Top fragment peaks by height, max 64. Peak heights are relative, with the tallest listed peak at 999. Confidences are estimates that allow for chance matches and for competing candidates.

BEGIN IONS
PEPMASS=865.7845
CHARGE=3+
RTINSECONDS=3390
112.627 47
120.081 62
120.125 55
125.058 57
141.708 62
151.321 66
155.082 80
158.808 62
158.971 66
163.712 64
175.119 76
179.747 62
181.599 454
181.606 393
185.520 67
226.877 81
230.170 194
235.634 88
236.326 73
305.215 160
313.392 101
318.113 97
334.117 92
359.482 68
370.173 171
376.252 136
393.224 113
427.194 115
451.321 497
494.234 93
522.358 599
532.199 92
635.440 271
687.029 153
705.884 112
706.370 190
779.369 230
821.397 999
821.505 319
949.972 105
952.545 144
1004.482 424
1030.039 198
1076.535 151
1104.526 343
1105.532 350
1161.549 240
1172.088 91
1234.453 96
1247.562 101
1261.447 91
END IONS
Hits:
#1 (tmtpro)-ATNDDPWGPSGQLMGEIAK(tmtpro) (confidence 99%)
Mods: a TMTpro tag on the N-terminus and a TMTpro tag on K19
Precursor error: +0.8 ppm
Share of listed intensity explained: 52%
Bonds covered: 10 of 18
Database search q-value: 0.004
Protein: Clathrin interactor 1 (Clint1, Q99KN9)
Position in protein: 39-57
Termini: one end was not made by the enzyme
Order not shown by the fragments: T2-D4, P6-W7, P9-L13, G15-E16
Identified fragments: b5 (821.40), y2 (522.36), y1 (451.32), b7 M+1 (1105.53), b7 (1104.53), y5 (821.51), y3 (635.44), b8 (1161.55), b4 (706.37), int(PSGQ) (370.17), tag ion (305.22), a7 (1076.54), y6 (952.55), b1 (376.25), int(MGE) (318.11), int(GP) (155.08)

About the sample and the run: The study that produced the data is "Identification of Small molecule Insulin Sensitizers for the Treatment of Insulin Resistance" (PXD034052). Sample organism: Mus musculus. The sample: multiplex: pooled TMTpro-16plex channels of mixed experimental conditions. The peptides result from digestion with trypsin. MS/MS on Orbitrap Eclipse, fragmentation by HCD.